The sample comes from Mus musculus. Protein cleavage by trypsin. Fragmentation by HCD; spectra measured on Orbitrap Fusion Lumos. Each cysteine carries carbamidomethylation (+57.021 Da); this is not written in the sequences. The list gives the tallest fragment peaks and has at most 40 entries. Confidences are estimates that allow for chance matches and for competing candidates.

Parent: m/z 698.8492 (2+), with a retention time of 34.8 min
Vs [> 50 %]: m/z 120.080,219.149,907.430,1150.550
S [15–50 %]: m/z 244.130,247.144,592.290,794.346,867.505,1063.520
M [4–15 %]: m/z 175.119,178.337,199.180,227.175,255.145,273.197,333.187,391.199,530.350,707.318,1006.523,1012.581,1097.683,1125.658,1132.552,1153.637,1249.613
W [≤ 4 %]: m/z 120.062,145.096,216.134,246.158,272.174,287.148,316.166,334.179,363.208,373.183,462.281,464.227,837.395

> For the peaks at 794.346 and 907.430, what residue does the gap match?
They sit 113.084 apart, and that matches leucine or isoleucine (L/I) (residue mass 113.084).

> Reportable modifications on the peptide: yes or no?
No modifications to list.

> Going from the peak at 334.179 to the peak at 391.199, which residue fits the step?
Delta = 57.020; match: glycine (G) (residue mass 57.021).

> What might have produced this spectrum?
#1 FVSGVLSDQMSAR [confident, 99%]

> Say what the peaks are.
120.080 immonium F, 175.119 y_1, 219.149 a_2, 244.130 internal-VSG, 246.158 y_2, 247.144 b_2, 316.166 b_3-H2O, 333.187 y_3, 334.179 b_3, 373.183 b_4-H2O, 391.199 b_4, 464.227 y_4, 592.290 y_5, 707.318 y_6, 794.346 y_7, 907.430 y_8, 1063.520 y_10, 1132.552 y_11-H2O, 1150.550 y_11, 1249.613 y_12

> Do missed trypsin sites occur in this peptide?
Zero missed sites.

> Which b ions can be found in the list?
b2, b3 and b4.

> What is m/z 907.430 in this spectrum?
The ion y_8 gives the peak at m/z 907.430; it corresponds to the last 8 residues (LSDQMSAR), charge 1+.

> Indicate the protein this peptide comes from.
Solute carrier family 37 (glucose-6-phosphate transporter), member 4 (Slc37a4, A0A1L1SUI3), residues 65 to 77.